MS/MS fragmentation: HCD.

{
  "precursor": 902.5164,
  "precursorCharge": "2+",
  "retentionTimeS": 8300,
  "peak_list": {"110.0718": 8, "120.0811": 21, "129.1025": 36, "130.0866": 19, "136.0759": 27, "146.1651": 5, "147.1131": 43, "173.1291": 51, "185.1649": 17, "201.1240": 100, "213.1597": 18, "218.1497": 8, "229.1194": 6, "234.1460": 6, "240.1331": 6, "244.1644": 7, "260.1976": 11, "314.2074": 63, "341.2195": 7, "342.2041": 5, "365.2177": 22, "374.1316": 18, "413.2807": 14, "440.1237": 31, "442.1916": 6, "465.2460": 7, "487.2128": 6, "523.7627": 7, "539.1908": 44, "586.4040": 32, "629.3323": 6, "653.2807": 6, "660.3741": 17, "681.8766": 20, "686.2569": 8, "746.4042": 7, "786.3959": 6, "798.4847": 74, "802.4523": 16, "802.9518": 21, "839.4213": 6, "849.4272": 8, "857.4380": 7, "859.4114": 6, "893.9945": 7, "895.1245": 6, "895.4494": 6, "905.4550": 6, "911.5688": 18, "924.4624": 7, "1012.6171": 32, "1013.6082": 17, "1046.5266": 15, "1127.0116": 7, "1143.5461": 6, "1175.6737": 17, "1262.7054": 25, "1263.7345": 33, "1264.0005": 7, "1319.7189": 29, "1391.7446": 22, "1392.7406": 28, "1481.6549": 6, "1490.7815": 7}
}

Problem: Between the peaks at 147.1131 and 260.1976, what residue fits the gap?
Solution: The gap comes to 113.0845. The residue that fits is leucine or isoleucine (L/I), residue mass 113.0841.

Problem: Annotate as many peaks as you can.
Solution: b2 at 201.1240 | y7 at 798.4847 | b3 at 314.2074 | a2 at 173.1291 | y1 at 147.1131 | y1-H2O at 129.1025 | y5 at 586.4040 | y9 at 1012.6171 | y12 iso1 at 1392.7406 | imm(Y) at 136.0759 | y11 at 1262.7054 | y12 at 1391.7446 | y14^2 iso1 at 802.9518 | y1-NH3 at 130.0866 | int VL at 213.1597 | y8 at 911.5688 | int VL-CO at 185.1649 | y10 at 1175.6737 | y14^2 at 802.4523 | b4 at 413.2807 | y2 at 260.1976 | precursor-NH3^2 at 893.9945 | int VE at 229.1194 | int LVE at 342.2041

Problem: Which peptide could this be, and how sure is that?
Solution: {"TVLVESYTLPDGRIIK": "99%"}